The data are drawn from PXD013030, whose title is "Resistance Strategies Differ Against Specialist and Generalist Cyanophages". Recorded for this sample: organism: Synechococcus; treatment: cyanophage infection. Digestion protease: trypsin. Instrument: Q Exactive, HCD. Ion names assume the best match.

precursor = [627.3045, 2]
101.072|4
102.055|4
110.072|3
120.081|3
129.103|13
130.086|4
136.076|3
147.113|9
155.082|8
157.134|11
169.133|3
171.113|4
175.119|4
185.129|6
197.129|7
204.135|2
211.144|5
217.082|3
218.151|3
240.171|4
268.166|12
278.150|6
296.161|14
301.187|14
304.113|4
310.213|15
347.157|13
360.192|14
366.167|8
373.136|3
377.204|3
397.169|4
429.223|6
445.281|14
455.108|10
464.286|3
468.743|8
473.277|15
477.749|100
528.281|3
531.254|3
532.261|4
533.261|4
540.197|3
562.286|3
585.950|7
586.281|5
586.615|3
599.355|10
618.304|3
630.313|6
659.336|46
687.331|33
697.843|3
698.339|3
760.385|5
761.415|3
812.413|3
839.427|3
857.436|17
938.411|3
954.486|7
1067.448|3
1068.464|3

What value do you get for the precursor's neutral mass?
Computed: 1252.594 Da. Method: (m/z − 1.00728) × 2.

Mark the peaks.
147.113 = y1; 377.204 = y3; 562.286 = y5; 659.336 = y6; 760.385 = y7; 857.436 = y8; 429.223 = y8²⁺; 954.486 = y9; 477.749 = y9²⁺; 397.169 = b4; 129.103 = y1-H2O; 130.086 = y1-NH3; 839.427 = y8-H2O; 468.743 = y9-H2O²⁺; 618.304 = prec-H2O²⁺; 278.150 = internal-TPP-H2O; 296.161 = internal-TPP; 101.072 = imm Q; 102.055 = imm E

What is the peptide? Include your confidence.
(pyro)-QSTPPTPGQTEK
Estimated confidence: 99%

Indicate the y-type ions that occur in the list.
y1, y3, y5, y6, y7, y8 and y9.

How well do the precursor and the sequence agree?
Calculation gives m/z 627.3040, hence an error of +0.7 ppm.

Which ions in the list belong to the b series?
b4.